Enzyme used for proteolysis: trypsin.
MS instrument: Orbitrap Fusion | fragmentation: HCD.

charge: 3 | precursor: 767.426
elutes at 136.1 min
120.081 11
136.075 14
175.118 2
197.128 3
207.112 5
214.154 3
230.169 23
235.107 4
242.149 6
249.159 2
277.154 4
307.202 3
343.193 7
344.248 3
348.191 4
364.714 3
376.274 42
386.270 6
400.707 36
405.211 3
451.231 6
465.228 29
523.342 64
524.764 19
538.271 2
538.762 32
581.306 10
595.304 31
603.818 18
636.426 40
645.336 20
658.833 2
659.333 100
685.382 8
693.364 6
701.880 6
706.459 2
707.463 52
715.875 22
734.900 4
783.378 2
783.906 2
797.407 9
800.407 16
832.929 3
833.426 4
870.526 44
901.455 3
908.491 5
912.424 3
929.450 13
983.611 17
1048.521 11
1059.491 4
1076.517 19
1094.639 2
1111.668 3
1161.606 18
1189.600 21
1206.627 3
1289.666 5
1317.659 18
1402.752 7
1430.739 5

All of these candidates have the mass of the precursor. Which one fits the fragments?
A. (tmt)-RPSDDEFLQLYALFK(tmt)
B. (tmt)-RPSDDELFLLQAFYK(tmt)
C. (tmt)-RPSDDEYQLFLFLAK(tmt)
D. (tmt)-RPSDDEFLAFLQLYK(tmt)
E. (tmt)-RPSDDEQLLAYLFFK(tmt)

The peptide is (tmt)-RPSDDEFLQLYALFK(tmt) (A). Looking at matched b and y ions, we get 24 for A, 11 for B, 10 for C, 13 for D and 9 for E.

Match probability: 0.99
Explained peaks: 120.081 immonium F, 136.075 immonium Y, 207.112 YA-28 internal, 214.154 LQ-28 internal, 230.169 cleaved tag, 235.107 YA internal, 242.149 LQ internal, 249.159 LY-28 internal, 277.154 LY internal, 343.193 b4(2+), 348.191 LYA internal, 376.274 y1, 386.270 b1, 400.707 b5(2+), 405.211 QLY internal, 465.228 b6(2+), 523.342 y2, 538.762 b7(2+), 595.304 b8(2+), 636.426 y3, 659.333 b9(2+), 685.382 b4, 707.463 y4, 715.875 b10(2+), 783.378 b5-17, 797.407 b11(2+), 800.407 b5, 832.929 b12(2+), 833.426 b12(2+) iso1, 870.526 y5, 901.455 a6, 912.424 b6-17, 929.450 b6, 983.611 y6, 1048.521 a7, 1059.491 b7-17, 1076.517 b7, 1094.639 y7-17, 1111.668 y7, 1161.606 a8, 1189.600 b8, 1289.666 a9, 1317.659 b9, 1402.752 a10, 1430.739 b10